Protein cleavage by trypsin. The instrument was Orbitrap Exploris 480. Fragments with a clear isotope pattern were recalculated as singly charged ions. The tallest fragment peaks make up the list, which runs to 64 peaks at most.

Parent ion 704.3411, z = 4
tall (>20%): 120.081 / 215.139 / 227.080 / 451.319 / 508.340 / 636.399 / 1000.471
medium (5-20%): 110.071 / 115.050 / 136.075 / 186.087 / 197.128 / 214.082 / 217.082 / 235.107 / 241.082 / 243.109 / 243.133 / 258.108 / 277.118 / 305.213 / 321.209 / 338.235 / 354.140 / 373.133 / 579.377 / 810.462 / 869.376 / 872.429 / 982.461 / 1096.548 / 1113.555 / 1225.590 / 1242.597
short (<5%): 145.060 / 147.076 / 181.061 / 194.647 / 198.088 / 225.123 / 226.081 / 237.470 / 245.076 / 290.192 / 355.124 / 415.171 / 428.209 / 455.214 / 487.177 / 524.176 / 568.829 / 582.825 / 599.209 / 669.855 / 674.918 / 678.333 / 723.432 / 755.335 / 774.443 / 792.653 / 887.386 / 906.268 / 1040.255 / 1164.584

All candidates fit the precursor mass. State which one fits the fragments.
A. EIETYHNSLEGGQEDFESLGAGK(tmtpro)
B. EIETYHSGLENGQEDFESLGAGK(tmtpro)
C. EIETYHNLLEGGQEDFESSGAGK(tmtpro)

EIETYHNLLEGGQEDFESSGAGK(tmtpro), listed as C. Looking at matched b and y ions, we get 7 for A, 6 for B and 12 for C.

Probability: 0.99
Fragment assignments:
110.071 imm(H)
115.050 internal-GG
120.081 imm(F)
136.075 imm(Y)
145.060 internal-SG
186.087 internal-GQ
215.139 a2
217.082 internal-ES
225.123 b2-H2O
243.109 internal-GGQ
243.133 b2
245.076 internal-ED
258.108 internal-QE
277.118 internal-FE
290.192 y3^2
305.213 intact tag
355.124 internal-QED-H2O
373.133 internal-QED
415.171 internal-YHN
451.319 y1
455.214 b4-H2O
508.340 y2
579.377 y3
636.399 y4
723.432 y5
755.335 b6-H2O
810.462 y6
869.376 b7-H2O
887.386 b7
982.461 b8-H2O
1000.471 b8
1113.555 b9
1242.597 b10